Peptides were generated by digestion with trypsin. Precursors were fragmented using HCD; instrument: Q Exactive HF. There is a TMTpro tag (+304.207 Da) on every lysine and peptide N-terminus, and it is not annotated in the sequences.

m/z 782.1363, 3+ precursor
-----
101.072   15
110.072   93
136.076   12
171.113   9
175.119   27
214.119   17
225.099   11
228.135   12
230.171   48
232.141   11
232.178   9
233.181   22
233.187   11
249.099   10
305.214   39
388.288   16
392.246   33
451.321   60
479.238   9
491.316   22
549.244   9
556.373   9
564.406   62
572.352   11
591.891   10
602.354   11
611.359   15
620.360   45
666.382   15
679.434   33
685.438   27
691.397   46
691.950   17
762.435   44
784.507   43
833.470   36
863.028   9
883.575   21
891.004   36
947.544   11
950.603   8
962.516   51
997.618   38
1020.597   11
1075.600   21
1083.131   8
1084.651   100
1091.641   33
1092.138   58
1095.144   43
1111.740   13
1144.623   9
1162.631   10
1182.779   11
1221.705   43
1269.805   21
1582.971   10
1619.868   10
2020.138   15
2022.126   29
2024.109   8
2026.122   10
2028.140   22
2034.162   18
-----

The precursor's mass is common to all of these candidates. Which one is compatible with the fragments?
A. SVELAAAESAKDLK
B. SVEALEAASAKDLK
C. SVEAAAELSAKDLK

Final answer: C, SVEAAAELSAKDLK.

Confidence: very high
Fragment matches: 214.119: internal-AAA, 305.214: whole tag, 392.246: b1, 451.321: y1, 491.316: b2, 556.373: y4(2+), 564.406: y2, 591.891: y5(2+), 602.354: b3-H2O, 620.360: b3, 679.434: y3, 691.397: b4, 691.950: y7(2+), 762.435: b5, 833.470: b6, 863.028: y11(2+), 891.004: b12(2+), 947.544: b13(2+), 962.516: b7, 1075.600: b8, 1111.740: y4, 1144.623: b9-H2O, 1162.631: b9, 1182.779: y5, 1269.805: y6, 1582.971: y9